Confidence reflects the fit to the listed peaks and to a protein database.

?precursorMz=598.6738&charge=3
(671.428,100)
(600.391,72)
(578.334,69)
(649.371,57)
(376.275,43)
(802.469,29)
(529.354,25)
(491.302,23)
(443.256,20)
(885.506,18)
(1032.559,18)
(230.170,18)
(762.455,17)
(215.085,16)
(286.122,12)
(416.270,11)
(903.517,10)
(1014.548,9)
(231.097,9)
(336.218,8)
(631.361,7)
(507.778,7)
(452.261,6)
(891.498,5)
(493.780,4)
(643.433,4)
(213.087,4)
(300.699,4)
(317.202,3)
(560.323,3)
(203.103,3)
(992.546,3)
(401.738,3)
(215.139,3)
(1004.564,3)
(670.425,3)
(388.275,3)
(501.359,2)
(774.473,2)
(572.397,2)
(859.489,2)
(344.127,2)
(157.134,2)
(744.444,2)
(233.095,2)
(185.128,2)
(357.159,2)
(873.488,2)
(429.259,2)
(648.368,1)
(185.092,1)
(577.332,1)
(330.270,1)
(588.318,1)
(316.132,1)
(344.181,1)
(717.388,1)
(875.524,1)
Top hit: (tmt)-SVLAAMTELASDK(tmt) (confidence 99%)
Calculated monoisotopic mass: 1793.0010 Da
Mass error: -0.8 ppm
Explained intensity: 87%
Cleavages seen: 12 of 12
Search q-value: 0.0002
Protein: Nuclear pore complex protein Nup154 (Nup154, Q9V463)
Position in protein: 1134-1146
Order taken from the database: none
Annotated peaks:
ion	m/z
internal LA-CO	157.134
internal LA	185.128
internal TE-CO	203.103
internal TE-H2O	213.087
internal MT-H2O	215.085
tag ion	230.170
internal TE	231.097
internal MT	233.095
b1	317.202
internal TEL	344.181
y1	376.275
a2	388.275
b2	416.270
y2	491.302
a3	501.359
b3	529.354
y3-H2O	560.323
a4	572.397
y3	578.334
b4	600.391
y4-H2O	631.361
a5	643.433
y4	649.371
b5	671.428
y5-H2O	744.444
y5	762.455
a6	774.473
b6	802.469
y6-H2O	873.488
a7	875.524
b7-H2O	885.506
y6	891.498
b7	903.517
y7	992.546
a8	1004.564
b8-H2O	1014.548
b8	1032.559

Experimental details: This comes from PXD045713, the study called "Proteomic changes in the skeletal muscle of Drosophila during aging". The sample derives from Drosophila melanogaster. Recorded for this sample: run type: fraction series; strain: w1118; material: thorax (skeletal muscle), male; mixed conditions: age 1 week and 8 weeks; fraction: 10. Proteins were subjected to digestion with trypsin. Setup: Orbitrap Fusion, HCD.